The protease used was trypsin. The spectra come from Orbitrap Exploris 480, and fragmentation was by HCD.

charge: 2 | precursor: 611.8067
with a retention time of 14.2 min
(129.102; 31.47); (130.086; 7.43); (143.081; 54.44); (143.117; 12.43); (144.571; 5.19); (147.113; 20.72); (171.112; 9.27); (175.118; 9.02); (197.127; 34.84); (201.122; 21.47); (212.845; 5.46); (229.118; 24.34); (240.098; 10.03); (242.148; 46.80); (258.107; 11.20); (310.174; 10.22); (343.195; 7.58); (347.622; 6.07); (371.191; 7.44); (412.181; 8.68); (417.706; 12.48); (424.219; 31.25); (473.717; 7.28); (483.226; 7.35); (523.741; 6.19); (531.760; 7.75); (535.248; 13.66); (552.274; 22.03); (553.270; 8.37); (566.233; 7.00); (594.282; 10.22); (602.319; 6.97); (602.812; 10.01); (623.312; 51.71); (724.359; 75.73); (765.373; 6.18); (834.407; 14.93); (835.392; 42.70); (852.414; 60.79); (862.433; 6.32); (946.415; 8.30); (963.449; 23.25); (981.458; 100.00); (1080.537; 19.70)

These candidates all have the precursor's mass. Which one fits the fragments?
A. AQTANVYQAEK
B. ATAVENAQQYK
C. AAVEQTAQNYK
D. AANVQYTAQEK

Candidate C: AAVEQTAQNYK. A count of matched b and y ions gives 1 for A, 3 for B, 12 for C and 3 for D.

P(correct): 99%
Ion assignments: 147.113 (y1), 310.174 (y2), 424.219 (y3), 552.274 (y4), 623.312 (y5), 724.359 (y6), 852.414 (y7), 981.458 (y8), 1080.537 (y9), 143.081 (b2), 242.148 (b3), 371.191 (b4), 129.102 (y1-H2O), 130.086 (y1-NH3), 535.248 (y4-NH3), 834.407 (y7-H2O), 835.392 (y7-NH3), 417.706 (y7-H2O(2+)), 963.449 (y8-H2O), 531.760 (y9-H2O(2+)), 343.195 (a4), 143.117 (int(AV-CO)), 171.112 (int(AV)), 201.122 (int(VE-CO)), 229.118 (int(VE)), 240.098 (int(EQ-H2O)), 258.107 (int(EQ))